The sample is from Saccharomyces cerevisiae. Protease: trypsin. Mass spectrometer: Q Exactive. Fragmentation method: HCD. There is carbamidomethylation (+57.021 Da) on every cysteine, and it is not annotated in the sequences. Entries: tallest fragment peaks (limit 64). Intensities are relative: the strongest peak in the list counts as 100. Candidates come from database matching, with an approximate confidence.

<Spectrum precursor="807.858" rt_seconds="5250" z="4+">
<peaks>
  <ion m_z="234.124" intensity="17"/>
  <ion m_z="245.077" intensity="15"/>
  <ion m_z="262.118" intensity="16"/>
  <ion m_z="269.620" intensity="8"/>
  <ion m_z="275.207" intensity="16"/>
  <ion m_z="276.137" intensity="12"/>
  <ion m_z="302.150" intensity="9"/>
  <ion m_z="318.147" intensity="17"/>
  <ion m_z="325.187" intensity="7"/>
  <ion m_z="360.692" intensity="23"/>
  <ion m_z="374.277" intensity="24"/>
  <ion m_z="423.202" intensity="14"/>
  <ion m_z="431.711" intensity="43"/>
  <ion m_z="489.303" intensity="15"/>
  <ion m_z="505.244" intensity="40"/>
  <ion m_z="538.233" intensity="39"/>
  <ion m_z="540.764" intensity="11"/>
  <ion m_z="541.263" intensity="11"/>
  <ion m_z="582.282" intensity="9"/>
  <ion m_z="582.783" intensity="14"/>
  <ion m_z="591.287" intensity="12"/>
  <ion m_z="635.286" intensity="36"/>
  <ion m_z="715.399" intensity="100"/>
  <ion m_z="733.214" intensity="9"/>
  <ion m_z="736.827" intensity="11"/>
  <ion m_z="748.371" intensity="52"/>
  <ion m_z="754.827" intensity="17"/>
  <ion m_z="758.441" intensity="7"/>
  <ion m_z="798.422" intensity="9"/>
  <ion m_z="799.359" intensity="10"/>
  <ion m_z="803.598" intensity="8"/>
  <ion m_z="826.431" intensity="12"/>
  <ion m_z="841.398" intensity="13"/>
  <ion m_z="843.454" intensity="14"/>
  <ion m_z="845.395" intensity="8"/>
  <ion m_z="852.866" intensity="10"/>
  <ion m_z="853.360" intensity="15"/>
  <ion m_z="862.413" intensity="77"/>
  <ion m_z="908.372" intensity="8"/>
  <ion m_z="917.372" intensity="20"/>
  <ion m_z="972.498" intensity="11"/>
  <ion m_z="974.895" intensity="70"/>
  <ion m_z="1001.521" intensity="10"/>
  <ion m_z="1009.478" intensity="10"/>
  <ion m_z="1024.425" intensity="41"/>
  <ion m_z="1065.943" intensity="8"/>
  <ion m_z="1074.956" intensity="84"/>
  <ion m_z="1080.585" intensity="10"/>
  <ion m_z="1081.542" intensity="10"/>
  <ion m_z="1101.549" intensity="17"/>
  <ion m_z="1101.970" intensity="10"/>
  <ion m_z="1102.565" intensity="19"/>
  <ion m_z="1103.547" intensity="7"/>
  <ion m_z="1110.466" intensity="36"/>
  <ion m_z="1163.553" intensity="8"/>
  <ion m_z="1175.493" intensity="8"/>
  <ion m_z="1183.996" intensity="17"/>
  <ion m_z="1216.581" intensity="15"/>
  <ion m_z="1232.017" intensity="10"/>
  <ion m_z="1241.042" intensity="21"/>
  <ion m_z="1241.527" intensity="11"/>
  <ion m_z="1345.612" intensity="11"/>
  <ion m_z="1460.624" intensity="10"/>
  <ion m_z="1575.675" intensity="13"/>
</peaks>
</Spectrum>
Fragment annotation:
275.207	y2 +KK
374.277	y3 +V
489.303	y4 +D
715.399	y6 +PE
843.454	y7 +Q
972.498	y8 +E
1101.549	y9 +E
1216.581	y10 +D
1345.612	y11 +E
1460.624	y12 +D
1575.675	y13 +D
852.866	y14^2 +E
917.372	y15^2 +E
974.895	y16^2 +D
1024.425	y17^2 +V
1074.956	y18^2 +T
1110.466	y19^2 +A
1183.996	y20^2 +F
1241.042	y21^2 +N
276.137	b2 +M[Oxidation]K
423.202	b3 +F
538.233	b4 +D
269.620	b4^2
635.286	b5 +P
318.147	b5^2
748.371	b6 +I
862.413	b7 +N
431.711	b7^2
1009.478	b8 +F
505.244	b8^2
540.764	b9^2 +A
591.287	b10^2 +T
826.431	y7-17
908.372	y15-18^2
1065.943	y18-18^2
1101.970	y19-17^2
1175.493	y20-17^2
1232.017	y21-18^2
845.395	b7-17
1163.553	b10-18
582.282	b10-18^2
582.783	b10-17^2
803.598	precursor-17^4
234.124	NF-28 internal
245.077	DE internal
262.118	NF internal
325.187	PIN internal
541.263	b9^2+i
Ranking:
#1 M[Oxidation]KFDPINFATVDEEDDEDEEQPEDVKK [near certain]
Elemental formula: C137H206N32O56S; Monoisotopic mass: 3227.3976 Da; Matched intensity: 85%; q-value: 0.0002; Protein: RNA polymerase II-associated protein 1 (PAF1, P38351); Taxon: Saccharomyces cerevisiae